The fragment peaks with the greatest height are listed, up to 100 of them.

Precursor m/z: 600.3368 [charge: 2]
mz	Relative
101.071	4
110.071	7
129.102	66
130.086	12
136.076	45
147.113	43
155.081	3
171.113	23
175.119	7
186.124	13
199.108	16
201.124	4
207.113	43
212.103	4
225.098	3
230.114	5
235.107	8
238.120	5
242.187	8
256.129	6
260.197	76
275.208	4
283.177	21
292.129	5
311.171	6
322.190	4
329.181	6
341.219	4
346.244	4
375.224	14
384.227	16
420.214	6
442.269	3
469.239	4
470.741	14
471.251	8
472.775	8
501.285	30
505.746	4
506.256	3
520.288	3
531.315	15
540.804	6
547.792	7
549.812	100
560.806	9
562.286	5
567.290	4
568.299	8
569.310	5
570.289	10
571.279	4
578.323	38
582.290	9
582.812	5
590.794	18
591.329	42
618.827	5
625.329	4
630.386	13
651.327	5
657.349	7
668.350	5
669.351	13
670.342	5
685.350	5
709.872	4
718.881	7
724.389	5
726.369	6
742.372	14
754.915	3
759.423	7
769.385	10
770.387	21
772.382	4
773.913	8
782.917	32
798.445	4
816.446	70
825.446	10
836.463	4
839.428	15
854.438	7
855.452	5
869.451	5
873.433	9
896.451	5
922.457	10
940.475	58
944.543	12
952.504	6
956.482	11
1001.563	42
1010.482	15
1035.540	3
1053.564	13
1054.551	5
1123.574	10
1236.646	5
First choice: TPGKGEVGVDLK
ID confidence: firm, 99%
Chemical formula: C52H90N14O18
Theoretical neutral mass: 1198.6558 Da
Matched intensity: 59%
Bond coverage: 10 of 11
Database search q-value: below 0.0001
Source protein: Outer membrane insertion C-terminal signal (Celly_1643, F0RAC3)
Residues: 198-209
Neutral mass: 1198.659 Da
Order taken from the database: G8-V9
Ions assigned:
147.113: y1
260.197: y2
375.224: y3
531.315: y5
630.386: y6
759.423: y7
816.446: y8
944.543: y9
472.775: y9++
1001.563: y10
501.285: y10++
549.812: y11++
199.108: b2
256.129: b3
384.227: b4
570.289: b6
669.351: b7
825.446: b9
940.475: b10
470.741: b10++
1053.564: b11
129.102: y1-H2O
130.086: y1-NH3
242.187: y2-H2O
540.804: y11-H2O++
238.120: b3-H2O
922.457: b10-H2O
1035.540: b11-H2O
171.113: a2
591.329: precursor-H2O++
155.081: int PG
186.124: int GK
283.177: int PGK
469.239: int PGKGE

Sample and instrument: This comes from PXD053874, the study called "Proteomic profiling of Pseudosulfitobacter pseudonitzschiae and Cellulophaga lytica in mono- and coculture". Species listed for the study: Cellulophaga lytica and Pseudosulfitobacter pseudonitzschiae. Conditions of this sample: material: cells from agar colonies; medium: RMAR agar (1.2% agar). Protease used: trypsin. MS instrument: Orbitrap Exploris 480 | fragmentation: HCD.